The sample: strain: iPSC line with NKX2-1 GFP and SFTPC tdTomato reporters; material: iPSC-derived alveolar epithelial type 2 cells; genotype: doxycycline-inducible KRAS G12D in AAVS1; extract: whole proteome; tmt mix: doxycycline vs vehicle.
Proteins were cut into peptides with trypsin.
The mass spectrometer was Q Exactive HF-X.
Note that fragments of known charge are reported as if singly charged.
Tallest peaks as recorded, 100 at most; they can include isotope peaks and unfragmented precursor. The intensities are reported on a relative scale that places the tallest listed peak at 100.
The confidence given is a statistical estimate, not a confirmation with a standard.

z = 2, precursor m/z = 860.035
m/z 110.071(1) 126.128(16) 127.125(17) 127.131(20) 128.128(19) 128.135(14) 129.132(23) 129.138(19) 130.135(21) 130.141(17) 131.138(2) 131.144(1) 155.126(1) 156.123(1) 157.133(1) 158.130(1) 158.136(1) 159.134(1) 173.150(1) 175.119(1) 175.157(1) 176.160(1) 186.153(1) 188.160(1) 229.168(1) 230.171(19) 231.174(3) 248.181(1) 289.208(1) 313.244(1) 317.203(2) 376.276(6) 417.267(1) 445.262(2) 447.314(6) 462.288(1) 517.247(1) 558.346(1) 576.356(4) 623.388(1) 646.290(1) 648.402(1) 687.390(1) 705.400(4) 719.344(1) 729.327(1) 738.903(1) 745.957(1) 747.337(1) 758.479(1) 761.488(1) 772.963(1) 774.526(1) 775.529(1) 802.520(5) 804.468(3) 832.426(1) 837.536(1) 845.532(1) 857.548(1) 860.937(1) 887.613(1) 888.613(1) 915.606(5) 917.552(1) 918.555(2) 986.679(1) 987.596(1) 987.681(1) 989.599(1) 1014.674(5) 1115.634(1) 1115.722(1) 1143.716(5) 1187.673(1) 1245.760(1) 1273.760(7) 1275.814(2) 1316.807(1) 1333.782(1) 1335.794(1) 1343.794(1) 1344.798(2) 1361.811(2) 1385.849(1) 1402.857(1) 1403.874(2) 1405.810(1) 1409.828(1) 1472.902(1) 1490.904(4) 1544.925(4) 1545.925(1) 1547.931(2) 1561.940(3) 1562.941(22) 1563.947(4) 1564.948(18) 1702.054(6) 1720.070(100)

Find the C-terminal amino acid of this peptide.
Lysine, written K.

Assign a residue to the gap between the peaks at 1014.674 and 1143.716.
Gap of 129.042 observed, consistent with residue mass 129.043 for glutamate (E).

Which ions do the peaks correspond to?
126.128 → reporter
127.125 → reporter
127.131 → reporter
128.128 → reporter
128.135 → reporter
129.132 → reporter
129.138 → reporter
130.135 → reporter
130.141 → reporter
131.138 → reporter
131.144 → reporter
230.171 → intact tag
231.174 → intact tag isotope
289.208 → a1
317.203 → b1
376.276 → y1
417.267 → a2
445.262 → b2
447.314 → y2
558.346 → y3-H2O
576.356 → y3
687.390 → y4-H2O
705.400 → y4
774.526 → a3
802.520 → b3
804.468 → y5
887.613 → a4
915.606 → b4
917.552 → y6
986.679 → a5
1014.674 → b5
1115.722 → a6
1143.716 → b6
1343.794 → b8
1385.849 → y8-NH3
1402.857 → y8

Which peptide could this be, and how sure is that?
[TMT6plex]-SQK[TMT6plex]LVEEAK[TMT6plex] [99%]

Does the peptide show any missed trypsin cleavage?
1, located after K3.

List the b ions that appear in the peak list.
b1, b2, b3, b4, b5, b6 and b8.